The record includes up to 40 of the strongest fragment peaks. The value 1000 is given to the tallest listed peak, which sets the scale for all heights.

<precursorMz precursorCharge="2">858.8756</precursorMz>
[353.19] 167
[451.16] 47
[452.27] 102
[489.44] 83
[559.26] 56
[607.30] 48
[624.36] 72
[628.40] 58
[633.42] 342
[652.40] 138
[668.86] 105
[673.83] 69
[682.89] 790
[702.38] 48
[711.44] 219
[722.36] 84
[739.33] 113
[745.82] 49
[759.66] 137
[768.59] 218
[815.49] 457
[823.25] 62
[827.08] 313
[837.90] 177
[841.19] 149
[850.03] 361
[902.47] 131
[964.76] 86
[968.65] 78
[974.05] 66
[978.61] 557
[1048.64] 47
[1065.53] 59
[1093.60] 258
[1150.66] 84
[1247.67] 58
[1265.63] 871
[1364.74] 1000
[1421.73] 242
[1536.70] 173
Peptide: (+229.16)-VC(+57.02)YYYDGDVGNY (99%)
Modifications: a TMT 6/10/11-plex tag on the N-terminus and carbamidomethylation on C2
Molecular formula: C75[13C]4H106N15[15N]O25S
Error: +1.5 ppm
Protein match: Histone deacetylase 1 (HDAC1, Q13547)
Position in protein: 11-22
Peptide ends: one end was not made by the enzyme
Residues the ladder does not order: V1-C2, N11-Y12
Annotated peaks:
353.19 y3+
452.27 y4+
489.44 b2+
607.30 y6-NH3+
652.40 b3+
722.36 y7-NH3+
739.33 y7+
815.49 b4+
850.03 prec-H2O++
902.47 y8+
978.61 b5+
1065.53 y9+
1093.60 b6+
1150.66 b7+
1247.67 b8-H2O+
1265.63 b8+
1364.74 b9+
1421.73 b10+

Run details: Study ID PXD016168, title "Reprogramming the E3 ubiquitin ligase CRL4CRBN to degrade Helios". Sample from Homo sapiens. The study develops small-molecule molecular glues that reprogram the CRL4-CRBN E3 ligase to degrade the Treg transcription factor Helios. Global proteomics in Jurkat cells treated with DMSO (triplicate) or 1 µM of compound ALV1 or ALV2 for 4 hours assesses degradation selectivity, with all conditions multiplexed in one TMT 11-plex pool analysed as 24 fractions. Sample details: run type: fraction series; strain: Jurkat; material: cells; health: T-cell acute lymphoblastic leukemia cell line; time: 4 hours; tmt channels: vehicle (DMSO) x3, ALV1 1 µM, ALV2 1 µM; fraction: 17. Digestion protease: trypsin. Run on Orbitrap Fusion Lumos, fragmented with CID. Fragment tolerance: 0.5 m/z.